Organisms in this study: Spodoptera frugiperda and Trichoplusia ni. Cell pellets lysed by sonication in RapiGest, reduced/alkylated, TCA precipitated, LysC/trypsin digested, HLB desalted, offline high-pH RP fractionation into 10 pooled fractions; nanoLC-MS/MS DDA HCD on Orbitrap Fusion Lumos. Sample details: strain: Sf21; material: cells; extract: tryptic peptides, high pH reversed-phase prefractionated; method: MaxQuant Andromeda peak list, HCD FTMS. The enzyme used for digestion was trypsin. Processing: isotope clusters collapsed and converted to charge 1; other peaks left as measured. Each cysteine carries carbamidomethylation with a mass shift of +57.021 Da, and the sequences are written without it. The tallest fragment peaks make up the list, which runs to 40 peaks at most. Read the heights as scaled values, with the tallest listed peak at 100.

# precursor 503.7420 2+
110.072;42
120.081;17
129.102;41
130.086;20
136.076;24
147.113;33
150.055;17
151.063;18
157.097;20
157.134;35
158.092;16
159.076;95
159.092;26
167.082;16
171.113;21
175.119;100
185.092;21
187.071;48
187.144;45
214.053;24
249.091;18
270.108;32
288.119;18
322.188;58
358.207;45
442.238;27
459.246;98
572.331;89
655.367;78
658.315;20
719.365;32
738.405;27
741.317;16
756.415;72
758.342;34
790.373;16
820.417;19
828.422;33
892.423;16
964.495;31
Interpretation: DATM[+15.9949]IHFR
Estimated confidence: 0.99
Competing matches: none
Elemental formula: C43H67N13O13S
Precursor error: -0.7 ppm
Backbone bonds with an ion: 6 of 7
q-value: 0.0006
Residues the ladder does not order: D1-A2
Marked peaks:
110.072;42 Imm-H
120.081;17 Imm-F
129.102;41 ?
130.086;20 ?
136.076;24 ?
147.113;33 ?
150.055;17 ?
151.063;18 ?
157.097;20 ?
157.134;35 ?
158.092;16 y1-NH3+
159.076;95 a2+
159.092;26 ?
167.082;16 ?
171.113;21 ?
175.119;100 y1+
185.092;21 ?
187.071;48 b2+
187.144;45 ?
214.053;24 ?
249.091;18 internal TM[+15.9949]
270.108;32 b3-H2O+
288.119;18 b3+
322.188;58 y2+
358.207;45 ?
442.238;27 ?
459.246;98 y3+
572.331;89 y4+
655.367;78 y5-CH4SO+
658.315;20 ?
719.365;32 y5+
738.405;27 ?
741.317;16 ?
756.415;72 y6-CH4SO+
758.342;34 ?
790.373;16 ?
820.417;19 y6+
828.422;33 ?
892.423;16 ?
964.495;31 ?